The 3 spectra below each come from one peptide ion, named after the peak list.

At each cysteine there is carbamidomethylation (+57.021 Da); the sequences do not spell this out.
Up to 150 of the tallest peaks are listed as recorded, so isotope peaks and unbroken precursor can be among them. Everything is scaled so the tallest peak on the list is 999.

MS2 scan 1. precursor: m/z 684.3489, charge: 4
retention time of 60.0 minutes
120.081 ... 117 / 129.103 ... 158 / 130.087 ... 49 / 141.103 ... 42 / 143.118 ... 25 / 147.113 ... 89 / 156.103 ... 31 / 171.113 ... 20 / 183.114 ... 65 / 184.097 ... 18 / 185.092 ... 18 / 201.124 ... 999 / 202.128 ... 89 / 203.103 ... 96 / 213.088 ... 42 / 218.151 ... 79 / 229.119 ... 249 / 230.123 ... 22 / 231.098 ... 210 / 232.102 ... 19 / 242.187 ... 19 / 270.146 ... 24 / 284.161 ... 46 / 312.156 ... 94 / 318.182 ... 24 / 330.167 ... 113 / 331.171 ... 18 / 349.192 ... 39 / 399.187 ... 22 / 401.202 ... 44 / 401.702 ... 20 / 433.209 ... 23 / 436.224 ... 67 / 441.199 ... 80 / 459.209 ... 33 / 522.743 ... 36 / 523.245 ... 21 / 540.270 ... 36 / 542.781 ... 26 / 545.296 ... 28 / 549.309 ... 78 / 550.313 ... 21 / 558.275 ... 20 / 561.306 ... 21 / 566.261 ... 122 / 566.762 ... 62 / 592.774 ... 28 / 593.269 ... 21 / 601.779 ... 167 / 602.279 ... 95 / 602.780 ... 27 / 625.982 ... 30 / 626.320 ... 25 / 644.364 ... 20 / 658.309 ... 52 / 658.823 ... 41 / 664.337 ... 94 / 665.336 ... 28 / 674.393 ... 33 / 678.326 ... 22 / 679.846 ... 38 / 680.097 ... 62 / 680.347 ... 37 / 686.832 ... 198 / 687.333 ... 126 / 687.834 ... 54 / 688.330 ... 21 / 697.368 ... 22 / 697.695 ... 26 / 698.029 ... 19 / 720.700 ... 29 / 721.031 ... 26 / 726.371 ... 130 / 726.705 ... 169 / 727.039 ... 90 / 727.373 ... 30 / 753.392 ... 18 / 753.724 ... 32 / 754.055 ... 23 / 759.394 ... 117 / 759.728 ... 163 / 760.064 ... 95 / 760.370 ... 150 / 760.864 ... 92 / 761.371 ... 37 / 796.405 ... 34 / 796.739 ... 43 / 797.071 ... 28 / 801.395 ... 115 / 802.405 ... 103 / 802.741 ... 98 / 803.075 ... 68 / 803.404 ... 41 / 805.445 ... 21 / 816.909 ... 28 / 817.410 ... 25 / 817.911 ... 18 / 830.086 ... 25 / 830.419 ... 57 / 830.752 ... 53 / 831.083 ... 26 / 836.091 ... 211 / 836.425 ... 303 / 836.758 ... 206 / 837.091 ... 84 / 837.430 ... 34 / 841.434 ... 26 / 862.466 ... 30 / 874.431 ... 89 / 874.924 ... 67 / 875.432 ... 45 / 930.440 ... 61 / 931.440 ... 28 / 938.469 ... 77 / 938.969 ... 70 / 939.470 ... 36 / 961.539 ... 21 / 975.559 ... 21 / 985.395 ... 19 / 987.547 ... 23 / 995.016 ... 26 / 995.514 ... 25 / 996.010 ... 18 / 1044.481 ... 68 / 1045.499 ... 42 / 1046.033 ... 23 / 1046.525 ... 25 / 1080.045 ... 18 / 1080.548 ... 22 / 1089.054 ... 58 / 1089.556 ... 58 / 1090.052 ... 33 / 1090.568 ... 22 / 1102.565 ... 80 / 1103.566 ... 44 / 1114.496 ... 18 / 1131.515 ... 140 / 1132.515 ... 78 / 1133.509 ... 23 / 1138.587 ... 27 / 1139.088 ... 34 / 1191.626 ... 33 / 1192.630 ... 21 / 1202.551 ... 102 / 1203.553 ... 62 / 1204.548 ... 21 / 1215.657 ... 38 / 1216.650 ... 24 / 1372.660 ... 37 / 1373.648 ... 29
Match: DLTEVSTLKDLFGLASNEHDLSMAK
Confidence: confident
Bonds covered: 21 of 24
Assigned peaks:
m/z 201.12: a2
m/z 836.43: y23+++ M+1
m/z 229.12: b2
m/z 836.09: y23+++
m/z 231.10: TE internal
m/z 836.76: y23+++ M+2
m/z 686.83: y13++
m/z 726.71: y20+++ M+1
m/z 601.78: y11++
m/z 759.73: y21+++ M+1
m/z 129.10: y1-H2O
m/z 760.37: y14++
m/z 1131.52: y10
m/z 726.37: y20+++
m/z 687.33: y13++ M+1
m/z 566.26: y10++
m/z 120.08: F immonium
m/z 759.39: y21+++
m/z 801.40: y7
m/z 330.17: b3
m/z 802.41: y7 M+1
m/z 1202.55: y11
m/z 203.10: TE-CO internal
m/z 760.06: y21+++ M+2
m/z 602.28: y11++ M+1
m/z 312.16: b3-H2O
m/z 664.34: y6
m/z 727.04: y20+++ M+2
m/z 874.43: y16++
m/z 147.11: y1
m/z 202.13: a2 M+1
m/z 837.09: y23+++ M+3
m/z 441.20: b4-H2O
m/z 1102.57: b10
m/z 218.15: y2
m/z 1132.52: y10 M+1
m/z 549.31: y5
m/z 938.47: y17++
m/z 938.97: y17++ M+1
m/z 1044.48: y9
m/z 436.22: y4
m/z 566.76: y10++ M+1
m/z 680.10: precursor-NH3++++
m/z 1203.55: y11 M+1
m/z 930.44: y8
m/z 1089.05: y20++
m/z 1089.56: y20++ M+1
m/z 687.83: y13++ M+2
m/z 130.09: y1-NH3
m/z 1103.57: b10 M+1
m/z 401.20: y7++
m/z 213.09: TE-H2O internal
m/z 803.40: y7 M+2
m/z 349.19: y3
m/z 679.85: precursor-H2O++++
m/z 1215.66: b11
m/z 680.35: precursor-NH3++++ M+1
m/z 1372.66: y13
m/z 522.74: y9++
m/z 540.27: b5-H2O
m/z 939.47: y17++ M+2
m/z 1139.09: y21++ M+1
m/z 1090.05: y20++ M+2
m/z 459.21: b4
m/z 727.37: y20+++ M+3
m/z 625.98: y17+++
m/z 592.77: y11-H2O++
m/z 931.44: y8 M+1
m/z 665.34: y6 M+1
m/z 816.91: y15++
m/z 602.78: y11++ M+2
m/z 1138.59: y21++
m/z 841.43: b8-H2O
m/z 542.78: b10-H2O++
m/z 995.02: y18++
m/z 817.41: y15++ M+1
m/z 995.51: y18++ M+1
m/z 626.32: y17+++ M+1
m/z 143.12: GL-CO internal
m/z 318.18: LFG internal
m/z 1216.65: b11 M+1
m/z 1133.51: y10 M+2
m/z 987.55: b9
m/z 433.21: DLFG internal
m/z 678.33: y13-NH3++
m/z 230.12: b2 M+1
m/z 1080.55: y20-H2O++ M+1
m/z 523.25: y9++ M+1
m/z 1204.55: y11 M+2
m/z 593.27: y11-NH3++
m/z 688.33: y13++ M+3
m/z 550.31: y5 M+1
m/z 558.28: b5
m/z 401.70: y7++ M+1
m/z 171.11: GL internal
m/z 242.19: LK internal
m/z 232.10: TE internal M+1
m/z 1080.05: y20-H2O++
m/z 817.91: y15++ M+2
m/z 1114.50: y10-NH3
m/z 331.17: b3 M+1
m/z 996.01: y18++ M+2

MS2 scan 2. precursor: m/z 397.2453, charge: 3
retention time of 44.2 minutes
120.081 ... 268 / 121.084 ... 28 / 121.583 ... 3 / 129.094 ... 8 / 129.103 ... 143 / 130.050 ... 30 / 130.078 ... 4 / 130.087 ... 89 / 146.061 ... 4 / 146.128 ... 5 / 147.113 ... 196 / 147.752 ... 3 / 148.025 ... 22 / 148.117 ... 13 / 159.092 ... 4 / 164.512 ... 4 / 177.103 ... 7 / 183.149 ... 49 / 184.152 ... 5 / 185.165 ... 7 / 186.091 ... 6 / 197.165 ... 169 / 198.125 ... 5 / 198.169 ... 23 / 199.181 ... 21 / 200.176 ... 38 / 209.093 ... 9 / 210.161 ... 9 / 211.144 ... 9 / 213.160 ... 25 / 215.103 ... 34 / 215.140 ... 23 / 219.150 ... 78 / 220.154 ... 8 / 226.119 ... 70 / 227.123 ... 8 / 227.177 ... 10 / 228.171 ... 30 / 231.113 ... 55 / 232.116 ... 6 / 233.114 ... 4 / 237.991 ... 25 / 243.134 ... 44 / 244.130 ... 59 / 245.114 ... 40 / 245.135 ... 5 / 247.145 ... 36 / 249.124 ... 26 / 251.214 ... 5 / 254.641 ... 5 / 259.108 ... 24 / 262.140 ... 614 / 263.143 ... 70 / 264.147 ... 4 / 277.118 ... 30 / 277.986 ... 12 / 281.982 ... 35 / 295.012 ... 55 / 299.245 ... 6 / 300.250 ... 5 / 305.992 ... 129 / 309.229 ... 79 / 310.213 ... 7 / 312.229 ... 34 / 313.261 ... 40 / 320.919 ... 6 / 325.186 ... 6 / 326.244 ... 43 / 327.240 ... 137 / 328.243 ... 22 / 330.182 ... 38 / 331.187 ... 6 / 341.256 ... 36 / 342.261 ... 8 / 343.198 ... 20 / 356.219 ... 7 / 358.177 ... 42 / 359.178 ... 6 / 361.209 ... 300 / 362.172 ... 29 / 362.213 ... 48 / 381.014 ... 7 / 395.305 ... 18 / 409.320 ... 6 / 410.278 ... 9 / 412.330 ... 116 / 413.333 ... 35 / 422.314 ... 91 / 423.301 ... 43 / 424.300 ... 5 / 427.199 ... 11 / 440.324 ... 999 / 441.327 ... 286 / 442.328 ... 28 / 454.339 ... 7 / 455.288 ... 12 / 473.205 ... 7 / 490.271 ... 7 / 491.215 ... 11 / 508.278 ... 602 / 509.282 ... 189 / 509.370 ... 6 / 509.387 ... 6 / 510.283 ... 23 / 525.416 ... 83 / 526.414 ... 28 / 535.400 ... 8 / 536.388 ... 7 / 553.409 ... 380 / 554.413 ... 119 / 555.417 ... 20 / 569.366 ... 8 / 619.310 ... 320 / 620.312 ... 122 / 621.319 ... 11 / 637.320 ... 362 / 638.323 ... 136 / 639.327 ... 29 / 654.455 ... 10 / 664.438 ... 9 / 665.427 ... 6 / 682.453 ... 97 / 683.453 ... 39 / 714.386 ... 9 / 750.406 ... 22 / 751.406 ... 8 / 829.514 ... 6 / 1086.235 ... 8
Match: KVVLIEFVDK
Confidence: confident
Bonds covered: 8 of 9
Assigned peaks:
m/z 440.32: b4
m/z 262.14: y2
m/z 508.28: y4
m/z 553.41: b5
m/z 637.32: y5
m/z 619.31: y5-H2O
m/z 361.21: y3
m/z 441.33: b4 M+1
m/z 120.08: F immonium
m/z 147.11: y1
m/z 509.28: y4 M+1
m/z 129.10: y1-H2O
m/z 327.24: b3
m/z 638.32: y5 M+1
m/z 620.31: y5-H2O M+1
m/z 554.41: b5 M+1
m/z 412.33: a4
m/z 682.45: b6
m/z 422.31: b4-H2O
m/z 130.09: y1-NH3
m/z 525.42: a5
m/z 309.23: b3-H2O
m/z 219.15: FV-CO internal
m/z 263.14: y2 M+1
m/z 244.13: y2-H2O
m/z 362.21: y3 M+1
m/z 243.13: IE internal
m/z 423.30: b4-NH3
m/z 326.24: VLI internal
m/z 245.11: y2-NH3
m/z 683.45: b6 M+1
m/z 200.18: a2
m/z 247.15: FV internal
m/z 413.33: a4 M+1
m/z 215.10: VD internal
m/z 312.23: VVL internal
m/z 228.17: b2
m/z 277.12: EF internal
m/z 639.33: y5 M+2
m/z 362.17: FVD internal
m/z 442.33: b4 M+2
m/z 121.08: F immonium M+1
m/z 249.12: EF-CO internal
m/z 213.16: VL internal
m/z 259.11: EF-H2O internal
m/z 510.28: y4 M+2
m/z 215.14: IE-CO internal
m/z 328.24: b3 M+1
m/z 750.41: y6
m/z 199.18: LI-CO internal
m/z 343.20: y3-H2O
m/z 555.42: b5 M+2
m/z 148.12: y1 M+1
m/z 455.29: VLIE internal
m/z 491.22: EFVD internal
m/z 621.32: y5-H2O M+2
m/z 227.18: LI internal
m/z 654.46: a6
m/z 664.44: b6-H2O
m/z 210.16: b2-H2O
m/z 211.14: b2-NH3
m/z 751.41: y6 M+1
m/z 220.15: FV-CO internal M+1
m/z 535.40: b5-H2O
m/z 356.22: LIE internal
m/z 185.17: VL-CO internal
m/z 310.21: b3-NH3
m/z 490.27: y4-H2O
m/z 299.25: a3
m/z 829.51: b7
m/z 665.43: b6-NH3
m/z 254.64: y4++
m/z 245.14: y2-H2O M+1
m/z 264.15: y2 M+2

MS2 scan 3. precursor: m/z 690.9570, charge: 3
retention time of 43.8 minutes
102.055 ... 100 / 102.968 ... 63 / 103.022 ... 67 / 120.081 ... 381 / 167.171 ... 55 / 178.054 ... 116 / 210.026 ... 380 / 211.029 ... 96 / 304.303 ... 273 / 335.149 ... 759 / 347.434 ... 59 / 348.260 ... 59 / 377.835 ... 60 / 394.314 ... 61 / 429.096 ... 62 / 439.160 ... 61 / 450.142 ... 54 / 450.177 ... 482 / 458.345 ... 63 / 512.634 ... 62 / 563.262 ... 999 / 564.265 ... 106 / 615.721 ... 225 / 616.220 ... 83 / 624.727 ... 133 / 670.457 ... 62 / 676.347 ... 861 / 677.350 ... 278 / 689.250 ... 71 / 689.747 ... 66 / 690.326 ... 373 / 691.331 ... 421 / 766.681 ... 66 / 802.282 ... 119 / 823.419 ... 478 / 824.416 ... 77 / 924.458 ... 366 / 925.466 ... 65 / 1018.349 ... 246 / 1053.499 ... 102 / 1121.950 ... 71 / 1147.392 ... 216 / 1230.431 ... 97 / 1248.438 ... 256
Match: GN[Deamidated]STHGCSSEETFLIDCR
Confidence: probable
Bonds covered: 8 of 17
Assigned peaks:
m/z 563.26: y4
m/z 676.35: y5
m/z 335.15: y2
m/z 450.18: y3
m/z 823.42: y6
m/z 120.08: F immonium
m/z 924.46: y7
m/z 677.35: y5 M+1
m/z 1248.44: b12
m/z 1018.35: b10
m/z 615.72: b12-H2O++
m/z 1147.39: b11
m/z 624.73: b12++
m/z 802.28: b8
m/z 564.27: y4 M+1
m/z 1053.50: y8
m/z 102.06: E immonium
m/z 1230.43: b12-H2O
m/z 616.22: b12-H2O++ M+1
m/z 824.42: y6 M+1
m/z 689.25: b13-H2O++
m/z 689.75: b13-H2O++ M+1
m/z 925.47: y7 M+1

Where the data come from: The material is from Homo sapiens. Peptides were generated by digestion with trypsin. Method used for fragmentation: HCD.